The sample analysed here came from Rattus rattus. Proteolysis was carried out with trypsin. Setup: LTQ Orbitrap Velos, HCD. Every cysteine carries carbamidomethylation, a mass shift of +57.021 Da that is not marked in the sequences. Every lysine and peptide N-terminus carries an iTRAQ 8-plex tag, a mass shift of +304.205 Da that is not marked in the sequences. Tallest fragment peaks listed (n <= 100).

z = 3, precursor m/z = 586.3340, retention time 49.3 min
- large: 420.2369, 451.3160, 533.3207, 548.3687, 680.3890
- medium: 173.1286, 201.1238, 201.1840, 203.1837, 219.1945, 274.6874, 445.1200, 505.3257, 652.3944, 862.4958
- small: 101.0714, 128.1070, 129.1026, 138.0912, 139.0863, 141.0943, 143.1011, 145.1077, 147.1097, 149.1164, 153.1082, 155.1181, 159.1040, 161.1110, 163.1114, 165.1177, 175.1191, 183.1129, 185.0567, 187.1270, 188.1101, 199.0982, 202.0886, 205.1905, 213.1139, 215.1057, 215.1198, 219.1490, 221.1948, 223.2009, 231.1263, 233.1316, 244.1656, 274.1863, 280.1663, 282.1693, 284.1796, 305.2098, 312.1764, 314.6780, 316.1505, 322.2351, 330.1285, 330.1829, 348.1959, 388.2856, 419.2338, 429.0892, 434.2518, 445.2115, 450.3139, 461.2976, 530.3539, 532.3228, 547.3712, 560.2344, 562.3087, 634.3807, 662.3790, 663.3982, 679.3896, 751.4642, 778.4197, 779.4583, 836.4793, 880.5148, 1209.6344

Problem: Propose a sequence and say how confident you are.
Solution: DLFVTVDDPK (prob. 0.99)

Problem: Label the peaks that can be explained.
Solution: 451.32 y1, 548.37 y2, 274.69 y2^2, 663.40 y3, 778.42 y4, 420.24 b1, 533.32 b2, 680.39 b3, 779.46 b4, 880.51 b5, 1209.63 b8, 530.35 y2-H2O, 662.38 b3-H2O, 862.50 b5-H2O, 505.33 a2, 652.39 a3, 751.46 a4, 173.13 int VT-CO, 183.11 int VT-H2O, 201.12 int VT, 215.11 int VD, 316.15 int TVD, 330.13 int VDD, 330.18 int FVT-H2O, 348.20 int FVT, 305.21 whole tag

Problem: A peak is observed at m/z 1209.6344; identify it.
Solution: That's b8 at m/z 1209.6344, in other words the first 8 residues (DLFVTVDD), charge 1+.

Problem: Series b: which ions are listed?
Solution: b1, b2, b3, b4, b5 and b8.

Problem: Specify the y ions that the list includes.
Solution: y1, y2, y3 and y4.

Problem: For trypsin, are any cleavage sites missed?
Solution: Missed cleavages: none.